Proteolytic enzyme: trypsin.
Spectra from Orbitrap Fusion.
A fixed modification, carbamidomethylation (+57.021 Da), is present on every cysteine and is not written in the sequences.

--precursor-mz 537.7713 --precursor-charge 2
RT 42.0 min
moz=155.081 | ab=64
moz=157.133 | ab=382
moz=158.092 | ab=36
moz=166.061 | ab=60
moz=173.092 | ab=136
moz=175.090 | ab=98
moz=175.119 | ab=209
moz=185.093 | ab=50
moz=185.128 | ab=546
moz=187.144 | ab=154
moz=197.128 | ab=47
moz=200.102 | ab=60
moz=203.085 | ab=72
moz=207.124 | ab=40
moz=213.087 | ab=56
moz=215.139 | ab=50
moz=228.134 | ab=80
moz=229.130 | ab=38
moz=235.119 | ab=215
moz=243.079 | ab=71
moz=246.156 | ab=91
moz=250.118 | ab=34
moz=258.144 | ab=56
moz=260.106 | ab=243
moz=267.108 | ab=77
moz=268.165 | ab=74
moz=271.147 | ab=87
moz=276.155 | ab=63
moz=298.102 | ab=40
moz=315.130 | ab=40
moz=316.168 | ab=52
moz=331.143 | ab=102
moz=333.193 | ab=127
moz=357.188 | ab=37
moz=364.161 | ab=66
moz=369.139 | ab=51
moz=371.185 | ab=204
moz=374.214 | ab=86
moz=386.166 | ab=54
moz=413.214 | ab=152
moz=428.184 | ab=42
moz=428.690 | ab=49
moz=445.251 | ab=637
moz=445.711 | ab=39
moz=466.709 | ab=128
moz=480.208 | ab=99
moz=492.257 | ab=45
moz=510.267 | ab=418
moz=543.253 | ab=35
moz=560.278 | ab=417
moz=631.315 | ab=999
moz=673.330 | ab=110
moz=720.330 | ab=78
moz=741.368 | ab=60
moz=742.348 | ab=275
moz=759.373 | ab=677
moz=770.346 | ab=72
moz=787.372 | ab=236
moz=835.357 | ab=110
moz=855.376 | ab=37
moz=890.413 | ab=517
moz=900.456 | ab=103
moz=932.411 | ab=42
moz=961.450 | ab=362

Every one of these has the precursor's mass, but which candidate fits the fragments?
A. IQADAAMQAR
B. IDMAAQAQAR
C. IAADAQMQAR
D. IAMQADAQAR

Option D: IAMQADAQAR.

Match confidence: 99%
Matched peaks:
157.13 a2
158.09 y1-NH3
175.09 internal AM-CO
175.12 y1
185.13 b2
200.10 internal QA
203.09 internal AM
229.13 y2-NH3
246.16 y2
260.11 internal MQ
315.13 internal QAD
316.17 b3
331.14 internal AMQ
357.19 y3-NH3
371.19 y7-H2O++
374.21 y3
386.17 internal QADA
445.25 y4
445.71 y8++
543.25 y5-NH3
560.28 y5
631.32 y6
741.37 y7-H2O
742.35 y7-NH3
759.37 y7
890.41 y8
961.45 y9
Looks chimeric with: ATINYPHEK, 2+, precursor 536.77. Ions: b2 173.09, y2 276.16, y3 413.21, y4 510.27, y5 673.33, y6 787.37, y7 900.46